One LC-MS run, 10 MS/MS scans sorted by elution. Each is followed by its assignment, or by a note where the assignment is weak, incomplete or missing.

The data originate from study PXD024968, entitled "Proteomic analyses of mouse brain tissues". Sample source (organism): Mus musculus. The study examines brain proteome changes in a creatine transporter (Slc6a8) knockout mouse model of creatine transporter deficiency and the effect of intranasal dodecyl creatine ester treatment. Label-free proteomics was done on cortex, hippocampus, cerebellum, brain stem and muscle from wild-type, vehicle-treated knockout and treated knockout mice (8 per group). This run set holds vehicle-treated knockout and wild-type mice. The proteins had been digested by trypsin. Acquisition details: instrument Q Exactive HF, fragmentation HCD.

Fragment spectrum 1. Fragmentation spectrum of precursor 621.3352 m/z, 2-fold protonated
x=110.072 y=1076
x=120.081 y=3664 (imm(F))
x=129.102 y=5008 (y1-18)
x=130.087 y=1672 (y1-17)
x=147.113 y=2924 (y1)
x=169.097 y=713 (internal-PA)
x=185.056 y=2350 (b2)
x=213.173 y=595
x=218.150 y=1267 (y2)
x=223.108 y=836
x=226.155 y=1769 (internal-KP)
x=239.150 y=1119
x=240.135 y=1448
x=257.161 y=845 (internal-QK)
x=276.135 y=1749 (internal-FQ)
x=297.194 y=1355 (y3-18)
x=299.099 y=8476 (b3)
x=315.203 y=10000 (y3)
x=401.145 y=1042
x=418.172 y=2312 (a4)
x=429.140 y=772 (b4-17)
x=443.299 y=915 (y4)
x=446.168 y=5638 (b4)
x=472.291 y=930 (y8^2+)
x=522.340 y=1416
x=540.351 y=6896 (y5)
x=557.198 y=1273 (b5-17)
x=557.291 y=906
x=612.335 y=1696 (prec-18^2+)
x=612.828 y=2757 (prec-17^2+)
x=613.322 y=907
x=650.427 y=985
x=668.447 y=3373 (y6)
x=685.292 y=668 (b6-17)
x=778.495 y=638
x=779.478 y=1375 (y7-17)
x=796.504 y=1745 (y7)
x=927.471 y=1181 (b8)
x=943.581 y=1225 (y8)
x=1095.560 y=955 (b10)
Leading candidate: SN(-nh3)NFQKPKPAK (prob. 0.60); else SNN(-nh3)FQKPKPAK (prob. 0.15); else other (prob. 0.25)

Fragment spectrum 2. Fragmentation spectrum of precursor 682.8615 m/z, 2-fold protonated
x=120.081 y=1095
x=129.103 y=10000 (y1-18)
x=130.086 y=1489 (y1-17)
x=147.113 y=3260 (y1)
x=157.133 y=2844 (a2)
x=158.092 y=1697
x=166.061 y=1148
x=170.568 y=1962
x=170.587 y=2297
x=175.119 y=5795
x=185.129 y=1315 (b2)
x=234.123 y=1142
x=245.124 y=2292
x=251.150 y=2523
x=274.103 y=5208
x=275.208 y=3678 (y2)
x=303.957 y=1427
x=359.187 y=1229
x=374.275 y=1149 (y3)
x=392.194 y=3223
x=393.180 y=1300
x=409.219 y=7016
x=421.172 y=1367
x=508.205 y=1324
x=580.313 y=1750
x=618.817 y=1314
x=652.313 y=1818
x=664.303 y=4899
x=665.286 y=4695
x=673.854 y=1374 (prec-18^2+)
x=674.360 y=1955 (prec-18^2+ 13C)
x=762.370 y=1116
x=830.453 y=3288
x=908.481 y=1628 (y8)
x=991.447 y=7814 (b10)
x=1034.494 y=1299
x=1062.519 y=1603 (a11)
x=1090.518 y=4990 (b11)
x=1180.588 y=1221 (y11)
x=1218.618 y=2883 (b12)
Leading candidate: ALGTNPTNAEVKK with a sodium ion in place of a proton (+21.982 Da) (unlocalised) (prob. 0.40); else other (prob. 0.60)

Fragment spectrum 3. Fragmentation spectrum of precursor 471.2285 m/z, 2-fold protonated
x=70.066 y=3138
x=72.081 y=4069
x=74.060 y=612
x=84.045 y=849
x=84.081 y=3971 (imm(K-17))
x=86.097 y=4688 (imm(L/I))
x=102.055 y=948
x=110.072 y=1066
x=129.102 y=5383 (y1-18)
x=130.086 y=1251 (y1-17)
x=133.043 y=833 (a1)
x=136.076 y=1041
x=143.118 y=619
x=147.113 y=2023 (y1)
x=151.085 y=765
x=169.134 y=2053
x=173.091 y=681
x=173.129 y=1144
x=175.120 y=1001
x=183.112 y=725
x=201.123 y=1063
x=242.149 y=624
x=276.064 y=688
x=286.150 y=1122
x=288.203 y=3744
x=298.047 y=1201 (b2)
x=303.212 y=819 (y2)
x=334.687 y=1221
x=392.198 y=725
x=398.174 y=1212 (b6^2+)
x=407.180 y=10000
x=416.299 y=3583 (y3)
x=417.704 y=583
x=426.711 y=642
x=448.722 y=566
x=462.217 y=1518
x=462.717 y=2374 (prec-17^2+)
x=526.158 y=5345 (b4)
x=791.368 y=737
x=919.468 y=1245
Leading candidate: C(cam)DIDIRK plus a sodium ion in place of a proton (+21.982 Da), site not determined (prob. 0.90)

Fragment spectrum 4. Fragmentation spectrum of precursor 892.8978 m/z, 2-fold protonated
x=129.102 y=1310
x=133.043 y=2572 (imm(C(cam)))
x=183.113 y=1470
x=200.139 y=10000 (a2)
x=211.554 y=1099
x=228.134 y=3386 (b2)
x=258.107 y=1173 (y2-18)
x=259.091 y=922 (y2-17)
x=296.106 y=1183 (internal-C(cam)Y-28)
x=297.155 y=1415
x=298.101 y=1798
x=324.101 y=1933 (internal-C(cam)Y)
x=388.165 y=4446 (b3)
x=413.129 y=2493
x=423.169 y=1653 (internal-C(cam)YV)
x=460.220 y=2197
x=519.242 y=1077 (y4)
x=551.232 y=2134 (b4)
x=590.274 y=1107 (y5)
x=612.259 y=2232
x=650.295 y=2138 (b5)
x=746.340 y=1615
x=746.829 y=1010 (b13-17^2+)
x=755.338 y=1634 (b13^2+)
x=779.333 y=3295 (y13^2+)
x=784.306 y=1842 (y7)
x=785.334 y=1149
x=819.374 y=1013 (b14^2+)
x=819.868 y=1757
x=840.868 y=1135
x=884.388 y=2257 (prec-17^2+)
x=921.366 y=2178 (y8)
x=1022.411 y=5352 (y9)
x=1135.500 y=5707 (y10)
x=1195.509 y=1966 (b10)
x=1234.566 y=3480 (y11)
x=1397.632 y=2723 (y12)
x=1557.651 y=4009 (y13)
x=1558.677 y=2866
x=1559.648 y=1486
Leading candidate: NIC(cam)YVITHGDAKDQE with a sodium ion in place of a proton (+21.982 Da); the site is not settled (prob. 0.90)

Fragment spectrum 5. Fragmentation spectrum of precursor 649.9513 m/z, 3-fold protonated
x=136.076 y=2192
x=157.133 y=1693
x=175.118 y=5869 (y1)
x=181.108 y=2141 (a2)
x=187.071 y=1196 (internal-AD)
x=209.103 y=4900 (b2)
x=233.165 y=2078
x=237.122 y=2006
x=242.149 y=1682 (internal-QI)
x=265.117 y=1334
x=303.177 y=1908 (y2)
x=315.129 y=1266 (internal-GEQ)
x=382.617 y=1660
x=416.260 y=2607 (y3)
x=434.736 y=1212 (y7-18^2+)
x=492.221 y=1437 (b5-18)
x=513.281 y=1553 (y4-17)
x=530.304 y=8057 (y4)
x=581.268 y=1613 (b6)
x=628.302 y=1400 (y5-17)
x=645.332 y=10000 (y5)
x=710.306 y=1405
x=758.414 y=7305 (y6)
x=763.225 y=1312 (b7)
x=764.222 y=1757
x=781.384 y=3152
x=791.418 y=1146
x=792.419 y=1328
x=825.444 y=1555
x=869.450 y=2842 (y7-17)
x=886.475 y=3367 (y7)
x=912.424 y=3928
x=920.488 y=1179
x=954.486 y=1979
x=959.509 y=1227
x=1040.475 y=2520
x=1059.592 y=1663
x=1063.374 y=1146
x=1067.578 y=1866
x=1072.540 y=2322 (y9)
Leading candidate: HADSVAELGEQIDNLQR plus an iron(III) ion in place of three protons (+52.911 Da), site not determined (prob. 0.90)

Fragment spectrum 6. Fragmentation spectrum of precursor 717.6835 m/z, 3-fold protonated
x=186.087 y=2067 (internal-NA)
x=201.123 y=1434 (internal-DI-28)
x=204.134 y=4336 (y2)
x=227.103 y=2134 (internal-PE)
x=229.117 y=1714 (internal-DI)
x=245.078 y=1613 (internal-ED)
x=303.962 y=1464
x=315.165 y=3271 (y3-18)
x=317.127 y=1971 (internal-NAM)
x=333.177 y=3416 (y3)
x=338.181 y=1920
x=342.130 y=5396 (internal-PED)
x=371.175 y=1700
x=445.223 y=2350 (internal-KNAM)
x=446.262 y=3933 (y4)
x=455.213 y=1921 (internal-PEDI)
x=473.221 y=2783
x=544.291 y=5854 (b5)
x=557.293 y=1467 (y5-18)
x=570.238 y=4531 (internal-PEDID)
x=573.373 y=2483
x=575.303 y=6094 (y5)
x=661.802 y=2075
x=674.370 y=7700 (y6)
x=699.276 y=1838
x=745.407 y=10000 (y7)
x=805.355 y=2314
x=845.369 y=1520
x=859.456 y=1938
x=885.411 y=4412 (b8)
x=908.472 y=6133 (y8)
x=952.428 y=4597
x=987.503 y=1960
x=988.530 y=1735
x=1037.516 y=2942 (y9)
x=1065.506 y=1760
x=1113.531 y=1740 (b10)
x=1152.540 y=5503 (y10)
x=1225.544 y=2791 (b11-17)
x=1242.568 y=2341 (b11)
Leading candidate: VKNAMPEDIDEYAVEIEGK with an M+1 precursor (prob. 0.99)
Elemental formula: C93H148N22O34S
Source protein: Titin (Ttn, A2ASS6)
Stretches of unproven order: V1-M5, P6-D8, G18-K19

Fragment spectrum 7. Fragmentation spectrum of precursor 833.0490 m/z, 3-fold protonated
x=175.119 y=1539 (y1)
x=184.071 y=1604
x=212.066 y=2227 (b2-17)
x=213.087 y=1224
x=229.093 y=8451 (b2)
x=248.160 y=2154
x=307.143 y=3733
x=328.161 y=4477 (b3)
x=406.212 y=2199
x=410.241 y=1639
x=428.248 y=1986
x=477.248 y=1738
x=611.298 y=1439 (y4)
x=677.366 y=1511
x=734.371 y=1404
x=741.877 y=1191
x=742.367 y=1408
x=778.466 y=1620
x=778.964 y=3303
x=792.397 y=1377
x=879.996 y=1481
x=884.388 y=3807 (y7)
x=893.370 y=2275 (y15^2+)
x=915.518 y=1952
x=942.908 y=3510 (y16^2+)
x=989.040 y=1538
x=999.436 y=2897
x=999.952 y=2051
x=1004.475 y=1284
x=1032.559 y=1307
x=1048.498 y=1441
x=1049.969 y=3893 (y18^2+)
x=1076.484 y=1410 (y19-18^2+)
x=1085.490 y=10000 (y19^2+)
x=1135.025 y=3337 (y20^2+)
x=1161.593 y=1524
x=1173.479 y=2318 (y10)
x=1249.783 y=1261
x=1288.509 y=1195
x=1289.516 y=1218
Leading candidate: NNVATLVFTQVDSSDSGEYIC(cam)R + a sodium ion in place of a proton (+21.982 Da) (site open) (prob. 0.40); else other (prob. 0.60)

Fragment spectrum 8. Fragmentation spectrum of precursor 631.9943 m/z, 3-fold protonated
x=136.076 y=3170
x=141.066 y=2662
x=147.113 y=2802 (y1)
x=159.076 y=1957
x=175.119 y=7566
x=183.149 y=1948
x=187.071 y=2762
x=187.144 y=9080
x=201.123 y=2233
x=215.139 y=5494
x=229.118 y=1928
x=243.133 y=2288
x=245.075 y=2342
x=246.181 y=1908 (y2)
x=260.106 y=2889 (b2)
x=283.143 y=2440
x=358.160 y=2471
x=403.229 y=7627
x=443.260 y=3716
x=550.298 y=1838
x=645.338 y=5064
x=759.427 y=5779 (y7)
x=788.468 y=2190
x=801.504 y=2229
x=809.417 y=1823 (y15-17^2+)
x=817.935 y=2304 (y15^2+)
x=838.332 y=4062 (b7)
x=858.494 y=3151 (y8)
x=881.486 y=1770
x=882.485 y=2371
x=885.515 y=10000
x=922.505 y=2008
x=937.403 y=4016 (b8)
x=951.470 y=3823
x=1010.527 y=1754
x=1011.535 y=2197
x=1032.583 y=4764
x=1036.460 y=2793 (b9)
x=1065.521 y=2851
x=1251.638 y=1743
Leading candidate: MQINAEEVVVGDLVEVK and a sodium ion in place of a proton (+21.982 Da), position not fixed by the fragments (prob. 0.40); else other (prob. 0.60)

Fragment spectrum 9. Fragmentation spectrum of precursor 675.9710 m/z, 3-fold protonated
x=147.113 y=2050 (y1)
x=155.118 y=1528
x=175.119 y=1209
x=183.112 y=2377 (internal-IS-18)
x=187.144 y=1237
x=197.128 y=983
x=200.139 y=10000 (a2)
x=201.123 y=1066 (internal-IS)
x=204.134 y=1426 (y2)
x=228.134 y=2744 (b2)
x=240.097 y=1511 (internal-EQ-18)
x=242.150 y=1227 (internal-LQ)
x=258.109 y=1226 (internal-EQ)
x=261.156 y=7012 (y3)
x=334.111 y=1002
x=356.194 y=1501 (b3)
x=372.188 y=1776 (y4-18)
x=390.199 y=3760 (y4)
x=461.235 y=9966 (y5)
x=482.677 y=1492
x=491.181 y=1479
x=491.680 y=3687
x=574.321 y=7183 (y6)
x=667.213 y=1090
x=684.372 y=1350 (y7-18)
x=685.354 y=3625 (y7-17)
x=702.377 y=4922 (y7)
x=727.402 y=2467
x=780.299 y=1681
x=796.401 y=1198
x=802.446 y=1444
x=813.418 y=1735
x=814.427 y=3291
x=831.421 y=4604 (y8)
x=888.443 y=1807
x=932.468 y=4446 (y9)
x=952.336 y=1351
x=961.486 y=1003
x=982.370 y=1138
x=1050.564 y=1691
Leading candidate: NLQQEISDLTEQIAEGGK, carrying an iron(III) ion in place of three protons (+52.911 Da) at an undetermined site (prob. 0.90)

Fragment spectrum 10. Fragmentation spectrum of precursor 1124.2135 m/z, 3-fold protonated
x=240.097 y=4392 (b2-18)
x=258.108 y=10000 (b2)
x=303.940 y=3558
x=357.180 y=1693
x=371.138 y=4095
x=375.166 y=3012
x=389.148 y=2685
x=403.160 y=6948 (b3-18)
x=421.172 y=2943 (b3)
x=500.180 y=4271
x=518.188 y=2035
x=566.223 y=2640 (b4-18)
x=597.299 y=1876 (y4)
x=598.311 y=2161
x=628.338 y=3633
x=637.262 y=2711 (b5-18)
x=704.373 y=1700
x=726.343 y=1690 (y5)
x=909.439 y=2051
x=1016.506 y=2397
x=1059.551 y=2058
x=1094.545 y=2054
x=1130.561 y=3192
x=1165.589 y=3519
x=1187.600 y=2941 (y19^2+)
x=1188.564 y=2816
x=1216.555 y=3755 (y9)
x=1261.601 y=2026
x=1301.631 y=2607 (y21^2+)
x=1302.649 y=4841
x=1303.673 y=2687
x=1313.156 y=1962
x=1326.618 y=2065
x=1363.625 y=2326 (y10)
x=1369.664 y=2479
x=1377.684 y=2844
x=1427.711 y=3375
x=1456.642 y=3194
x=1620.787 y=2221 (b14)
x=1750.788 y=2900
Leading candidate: EQYYAIEVDPVLTVEEKFPYMVEWYTK with an M+1 precursor (prob. 0.90)
Elemental formula: C160H229N31O47S
Stretches of unproven order: E1-Q2, Y4-I6, E7-V8, D9-V14, E15-K17, P19-V22, W24-K27